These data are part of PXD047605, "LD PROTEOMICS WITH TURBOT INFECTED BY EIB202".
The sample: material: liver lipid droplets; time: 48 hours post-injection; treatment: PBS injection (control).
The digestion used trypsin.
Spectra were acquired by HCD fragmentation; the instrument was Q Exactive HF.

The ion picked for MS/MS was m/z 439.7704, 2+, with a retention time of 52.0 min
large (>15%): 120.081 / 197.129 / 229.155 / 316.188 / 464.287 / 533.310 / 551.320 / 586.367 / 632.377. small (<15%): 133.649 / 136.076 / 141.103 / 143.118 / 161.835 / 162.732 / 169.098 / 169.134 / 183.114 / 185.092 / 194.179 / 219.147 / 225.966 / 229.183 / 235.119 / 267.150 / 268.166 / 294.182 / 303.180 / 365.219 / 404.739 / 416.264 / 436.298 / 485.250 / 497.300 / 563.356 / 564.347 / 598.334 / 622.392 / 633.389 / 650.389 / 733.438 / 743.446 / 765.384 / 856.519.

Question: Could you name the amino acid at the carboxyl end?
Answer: Leucine or isoleucine, L/I.

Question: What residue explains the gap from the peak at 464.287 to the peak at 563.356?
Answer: The observed gap, 99.069, agrees with the residue mass of valine (V), 99.068.

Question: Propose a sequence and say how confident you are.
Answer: VPPVAVSPL (very high, 98%)

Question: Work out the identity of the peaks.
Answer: 229.155 (y2); 316.188 (y3); 197.129 (b2); 294.182 (b3); 464.287 (b5); 563.356 (b6); 650.389 (b7); 632.377 (b7-H2O); 169.134 (a2); 622.392 (a7); 185.092 (int. SP); 268.166 (int. PVA); 365.219 (int. PPVA); 551.320 (int. PPVAVS)

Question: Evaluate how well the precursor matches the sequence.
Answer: The error is -1.2 ppm, given a calculated m/z of 439.7709.